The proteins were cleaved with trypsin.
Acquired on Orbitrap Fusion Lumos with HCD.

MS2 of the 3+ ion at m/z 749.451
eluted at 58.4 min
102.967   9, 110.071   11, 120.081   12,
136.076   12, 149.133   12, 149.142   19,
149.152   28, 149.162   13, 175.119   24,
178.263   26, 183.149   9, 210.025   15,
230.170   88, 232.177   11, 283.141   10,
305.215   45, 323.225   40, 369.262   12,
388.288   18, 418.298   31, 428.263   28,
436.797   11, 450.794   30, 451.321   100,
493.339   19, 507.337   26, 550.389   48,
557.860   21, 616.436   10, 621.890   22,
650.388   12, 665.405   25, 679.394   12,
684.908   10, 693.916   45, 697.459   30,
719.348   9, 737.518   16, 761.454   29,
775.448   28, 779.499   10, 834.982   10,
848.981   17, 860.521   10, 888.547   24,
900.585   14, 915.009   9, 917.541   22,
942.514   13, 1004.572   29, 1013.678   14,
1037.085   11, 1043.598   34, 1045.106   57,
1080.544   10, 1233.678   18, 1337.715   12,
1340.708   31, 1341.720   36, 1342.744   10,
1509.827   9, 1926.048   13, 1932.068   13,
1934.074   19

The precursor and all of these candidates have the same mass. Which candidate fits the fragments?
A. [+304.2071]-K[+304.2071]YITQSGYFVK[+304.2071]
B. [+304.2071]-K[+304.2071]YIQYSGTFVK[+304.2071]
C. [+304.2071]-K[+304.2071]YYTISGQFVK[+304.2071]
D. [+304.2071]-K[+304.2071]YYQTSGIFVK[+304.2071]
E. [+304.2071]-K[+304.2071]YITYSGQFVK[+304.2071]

Final answer: A, [+304.2071]-K[+304.2071]YITQSGYFVK[+304.2071]. For the b and y ions, the match counts are 19 for A, 14 for B, 10 for C, 10 for D and 14 for E.

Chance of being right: 0.99
Peak identities: 451.32 is y1 | 550.39 is y2 | 697.46 is y3 | 860.52 is y4 | 917.54 is y5 | 1004.57 is y6 | 1233.68 is y8 | 1509.83 is y10 | 737.52 is b1 | 369.26 is b1(2+) | 900.59 is b2 | 450.79 is b2(2+) | 507.34 is b3(2+) | 557.86 is b4(2+) | 621.89 is b5(2+) | 665.41 is b6(2+) | 693.92 is b7(2+) | 775.45 is b8(2+) | 848.98 is b9(2+) | 684.91 is b7-18(2+) | 120.08 is immonium F | 136.08 is immonium Y | 305.22 is whole tag